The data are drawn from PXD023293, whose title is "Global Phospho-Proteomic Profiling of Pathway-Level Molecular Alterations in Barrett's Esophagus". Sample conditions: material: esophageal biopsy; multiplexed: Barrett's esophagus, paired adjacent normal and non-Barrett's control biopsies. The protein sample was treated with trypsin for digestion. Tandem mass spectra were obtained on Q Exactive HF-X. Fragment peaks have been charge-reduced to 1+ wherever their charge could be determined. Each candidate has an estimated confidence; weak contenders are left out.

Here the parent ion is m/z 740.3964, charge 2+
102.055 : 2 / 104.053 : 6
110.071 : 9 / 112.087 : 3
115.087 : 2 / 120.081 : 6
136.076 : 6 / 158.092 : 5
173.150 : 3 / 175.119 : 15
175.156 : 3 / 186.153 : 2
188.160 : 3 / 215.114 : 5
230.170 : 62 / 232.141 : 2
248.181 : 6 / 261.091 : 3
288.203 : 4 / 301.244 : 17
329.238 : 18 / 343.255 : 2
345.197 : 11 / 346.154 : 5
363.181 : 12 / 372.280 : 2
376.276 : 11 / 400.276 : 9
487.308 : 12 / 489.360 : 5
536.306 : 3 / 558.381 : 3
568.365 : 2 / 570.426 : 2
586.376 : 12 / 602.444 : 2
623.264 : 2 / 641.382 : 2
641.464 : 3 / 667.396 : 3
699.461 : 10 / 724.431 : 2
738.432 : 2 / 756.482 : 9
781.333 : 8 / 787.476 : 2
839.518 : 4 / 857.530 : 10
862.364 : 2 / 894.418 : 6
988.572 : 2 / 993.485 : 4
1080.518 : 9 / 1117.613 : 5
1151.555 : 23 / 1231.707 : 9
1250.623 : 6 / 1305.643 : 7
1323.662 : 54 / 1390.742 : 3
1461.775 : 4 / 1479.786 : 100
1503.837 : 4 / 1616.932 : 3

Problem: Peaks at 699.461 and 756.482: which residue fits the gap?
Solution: The step is 57.021; glycine (G) has residue mass 57.021 and matches it.

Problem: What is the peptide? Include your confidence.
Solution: [+229.1629]-VASVLGTMEMGR
Confidence in the match: 0.99

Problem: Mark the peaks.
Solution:
102.055,imm. E
104.053,imm. M
112.087,imm. R-NH3
158.092,y1-NH3
175.119,y1
215.114,y2-NH3
230.170,cleaved tag
232.141,y2
301.244,a1
329.238,b1
346.154,y3-NH3
363.181,y3
372.280,a2
400.276,b2
487.308,b3
558.381,a4
568.365,b4-H2O
586.376,b4
623.264,y5
699.461,b5
756.482,b6
781.333,y7
839.518,b7-H2O
857.530,b7
894.418,y8
988.572,b8
993.485,y9
1080.518,y10
1117.613,b9
1151.555,y11
1479.786,precursor

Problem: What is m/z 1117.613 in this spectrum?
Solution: At m/z 1117.613: b9, corresponding to the first 9 residues (VASVLGTME), charge 1+.

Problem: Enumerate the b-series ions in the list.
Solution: b1, b2, b3, b4, b5, b6, b7, b8 and b9.

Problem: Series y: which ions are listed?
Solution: y1, y2, y3, y5, y7, y8, y9, y10 and y11.

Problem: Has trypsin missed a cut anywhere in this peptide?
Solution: No.